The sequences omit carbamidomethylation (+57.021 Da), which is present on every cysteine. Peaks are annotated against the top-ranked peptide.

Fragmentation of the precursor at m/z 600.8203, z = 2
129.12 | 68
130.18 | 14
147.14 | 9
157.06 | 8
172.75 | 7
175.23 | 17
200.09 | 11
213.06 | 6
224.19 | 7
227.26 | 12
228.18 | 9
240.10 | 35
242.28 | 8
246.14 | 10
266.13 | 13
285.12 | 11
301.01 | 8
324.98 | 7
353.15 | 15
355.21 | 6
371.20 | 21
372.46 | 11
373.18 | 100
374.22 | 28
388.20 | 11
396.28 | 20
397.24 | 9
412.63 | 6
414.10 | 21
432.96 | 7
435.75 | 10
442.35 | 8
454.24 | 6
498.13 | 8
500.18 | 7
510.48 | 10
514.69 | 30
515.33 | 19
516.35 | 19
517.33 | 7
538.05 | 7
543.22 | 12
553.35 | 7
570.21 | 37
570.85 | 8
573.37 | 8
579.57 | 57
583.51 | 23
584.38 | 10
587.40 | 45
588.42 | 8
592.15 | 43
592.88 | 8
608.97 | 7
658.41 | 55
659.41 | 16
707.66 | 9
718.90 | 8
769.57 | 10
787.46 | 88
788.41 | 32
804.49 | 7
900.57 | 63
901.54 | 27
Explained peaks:
y1 +R	175.23
y2 +A	246.14
y4 +AA	388.20
y5 +Q	516.35
y6 +A	587.40
y7 +A	658.41
y8 +E	787.46
y9 +L	900.57
y10++ +K	514.69
b4	543.22
b3-H2O	396.28
a4	515.33
prec-H2O++	592.15
y5 isotope	517.33
y6 isotope	588.42
y7 isotope	659.41
y8 isotope	788.41
y9 isotope	901.54
Candidate sequences: {"[Carbamyl]-EKLEAAQAAAR": 0.80}
Neutral mass: 1199.626 Da

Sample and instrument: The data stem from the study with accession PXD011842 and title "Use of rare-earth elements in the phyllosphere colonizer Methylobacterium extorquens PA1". This sample is of Methylorubrum extorquens PA1 origin. The sample: strain: PA1; material: bacterial cells. Digestion enzyme: trypsin. MS2 spectra: HCD, acquired on Orbitrap Fusion. Fragment tolerance: 0.5 m/z.